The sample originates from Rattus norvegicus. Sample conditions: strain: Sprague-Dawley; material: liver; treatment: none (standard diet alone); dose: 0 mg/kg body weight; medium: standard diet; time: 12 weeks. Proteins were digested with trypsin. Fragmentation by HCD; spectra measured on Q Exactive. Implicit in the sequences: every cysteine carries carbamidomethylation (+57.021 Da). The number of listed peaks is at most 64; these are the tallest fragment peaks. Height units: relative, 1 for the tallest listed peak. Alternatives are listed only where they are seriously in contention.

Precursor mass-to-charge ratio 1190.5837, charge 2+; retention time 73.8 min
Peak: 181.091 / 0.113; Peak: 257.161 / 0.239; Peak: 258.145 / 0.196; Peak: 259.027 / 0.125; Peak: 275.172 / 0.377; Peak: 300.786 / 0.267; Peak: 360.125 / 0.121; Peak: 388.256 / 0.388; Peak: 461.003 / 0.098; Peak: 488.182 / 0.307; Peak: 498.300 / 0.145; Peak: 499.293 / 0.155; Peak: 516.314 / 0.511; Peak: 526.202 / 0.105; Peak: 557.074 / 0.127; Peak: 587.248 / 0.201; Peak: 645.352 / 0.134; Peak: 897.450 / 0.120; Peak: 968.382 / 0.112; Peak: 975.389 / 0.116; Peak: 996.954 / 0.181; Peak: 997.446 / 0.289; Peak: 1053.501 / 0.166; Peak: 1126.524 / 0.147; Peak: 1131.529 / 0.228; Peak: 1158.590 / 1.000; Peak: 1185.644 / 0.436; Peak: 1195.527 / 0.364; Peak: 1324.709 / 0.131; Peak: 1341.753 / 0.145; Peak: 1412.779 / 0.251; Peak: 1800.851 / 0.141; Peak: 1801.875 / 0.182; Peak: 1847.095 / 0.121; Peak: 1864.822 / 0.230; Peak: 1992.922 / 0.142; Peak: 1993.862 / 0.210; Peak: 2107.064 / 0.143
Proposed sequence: (pyro)-QTM(ox)QVDEHARPQTTLEQLQK
Confidence: confident
Other candidates: -
Modifications: cyclisation to pyroglutamate on the N-terminus and oxidation on M3 | Error: +1.7 ppm | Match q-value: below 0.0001 | From protein: Acetyl-CoA acyltransferase 2 (Acaa2, A0A0G2K642) | Residues: 219-238 | Taxon: Rattus norvegicus | Precursor neutral mass: 2379.153 Da
Peak identities:
mz,ion
257.161,y2-H2O
258.145,y2-NH3
275.172,y2
360.125,b3
388.256,y3
488.182,b4
498.300,y4-H2O
499.293,y4-NH3
516.314,y4
587.248,b5
645.352,y5
897.450,y15++
968.382,b8
996.954,b17++
1053.501,b18++
1158.590,precursor-CH4SO++
1185.644,y10
1195.527,b10
1324.709,y11-NH3
1341.753,y11
1412.779,y12
1800.851,b16-CH4SO
1864.822,b16
1992.922,b17